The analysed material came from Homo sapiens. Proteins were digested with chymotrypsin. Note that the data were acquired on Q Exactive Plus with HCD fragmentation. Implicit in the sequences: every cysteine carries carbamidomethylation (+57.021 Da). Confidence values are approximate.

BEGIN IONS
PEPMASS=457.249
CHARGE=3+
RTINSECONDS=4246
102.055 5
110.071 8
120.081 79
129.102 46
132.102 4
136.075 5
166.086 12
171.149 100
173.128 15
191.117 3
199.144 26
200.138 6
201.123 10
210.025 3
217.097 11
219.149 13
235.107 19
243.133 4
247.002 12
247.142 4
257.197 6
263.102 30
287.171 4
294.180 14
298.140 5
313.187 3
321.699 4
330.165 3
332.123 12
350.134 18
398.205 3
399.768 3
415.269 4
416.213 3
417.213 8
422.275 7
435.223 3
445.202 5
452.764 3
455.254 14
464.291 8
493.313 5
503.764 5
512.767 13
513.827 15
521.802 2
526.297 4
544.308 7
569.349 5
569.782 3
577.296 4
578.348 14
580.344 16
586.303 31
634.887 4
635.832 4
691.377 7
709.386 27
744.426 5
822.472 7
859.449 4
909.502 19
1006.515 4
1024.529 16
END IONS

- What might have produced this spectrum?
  {"VVFDSIESAKKF": "secure"}

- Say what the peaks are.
  102.055 immonium E
120.081 immonium F
166.086 y1
171.149 a2
173.128 internal-SI-CO
199.144 b2
200.138 internal-AK
201.123 internal-SI
219.149 internal-VF-CO
235.107 internal-FD-CO
243.133 internal-IE
247.142 internal-VF
257.197 internal-KK
263.102 internal-FD
287.171 internal-SAK
294.180 y2
330.165 internal-SIE
332.123 internal-FDS-H2O
350.134 internal-FDS
416.213 internal-ESAK
422.275 y3
455.254 y8++
493.313 y4
503.764 y9-H2O++
512.767 y9++
577.296 y10-H2O++
580.344 y5
586.303 y10++
635.832 y11++
691.377 y6-H2O
709.386 y6
822.472 y7
909.502 y8
1006.515 y9-H2O
1024.529 y9

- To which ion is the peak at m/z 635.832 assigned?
  m/z 635.832 is identified as y11++, representing the last 11 residues (VFDSIESAKKF), charge 2+.

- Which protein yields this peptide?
  Lupus La protein (SSB, P05455), residues 156 to 167.